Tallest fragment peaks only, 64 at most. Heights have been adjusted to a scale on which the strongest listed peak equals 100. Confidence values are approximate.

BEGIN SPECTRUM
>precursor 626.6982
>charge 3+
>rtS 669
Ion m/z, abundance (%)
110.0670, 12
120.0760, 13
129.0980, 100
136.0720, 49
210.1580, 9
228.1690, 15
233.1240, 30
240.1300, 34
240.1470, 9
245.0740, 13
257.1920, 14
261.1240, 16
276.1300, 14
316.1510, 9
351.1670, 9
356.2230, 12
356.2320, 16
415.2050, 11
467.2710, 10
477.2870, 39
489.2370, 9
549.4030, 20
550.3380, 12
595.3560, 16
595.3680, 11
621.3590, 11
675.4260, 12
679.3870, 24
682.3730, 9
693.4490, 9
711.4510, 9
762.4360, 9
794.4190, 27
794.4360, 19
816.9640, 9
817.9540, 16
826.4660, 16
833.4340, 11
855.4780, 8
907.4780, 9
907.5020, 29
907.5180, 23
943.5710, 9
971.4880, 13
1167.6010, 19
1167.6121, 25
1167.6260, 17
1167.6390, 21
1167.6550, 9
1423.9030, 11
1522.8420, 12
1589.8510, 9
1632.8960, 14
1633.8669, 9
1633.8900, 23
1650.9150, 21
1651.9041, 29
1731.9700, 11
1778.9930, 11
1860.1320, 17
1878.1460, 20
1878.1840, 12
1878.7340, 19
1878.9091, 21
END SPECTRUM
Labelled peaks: 550.34 [y4] | 679.39 [y5] | 794.42 [y6] | 907.48 [y7] | 1167.60 [y9] | 1522.84 [y12] | 1650.92 [y13] | 1778.99 [y14] | 228.17 [b2] | 356.23 [b3] | 711.45 [b6] | 1731.97 [b14] | 1632.90 [y13-H2O] | 1633.87 [y13-NH3] | 816.96 [y13-H2O++] | 210.16 [b2-H2O] | 693.45 [b6-H2O] | 477.29 [b8-H2O++] | 489.24 [internal PYLD] | 1633.89 [y13-H2O M+1] | 1651.90 [y13 M+1]
Candidates, best first:
1. VKQKVQPYLDEFQKK - 99%
Mods: none; Molecular formula: C87H140N22O24; Precursor error: +16.9 ppm; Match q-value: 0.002; From protein: Apolipoprotein A-I (APOA1, P15497); Species: Bos taurus

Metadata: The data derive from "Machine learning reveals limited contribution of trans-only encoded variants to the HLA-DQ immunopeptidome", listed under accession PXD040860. The material is from Homo sapiens. Sample details: run type: fraction series; strain: IHW09061; material: HLA-homozygous B lymphoblastoid cells; medium: RPMI with 15% fetal bovine serum and sodium pyruvate; extract: HLA-DQ-bound peptides (SPVL3 antibody affinity eluate); fraction: RP-HPLC fraction 19. No protease digestion was performed before the peptides were measured. Tandem mass spectra were obtained on TripleTOF 5600.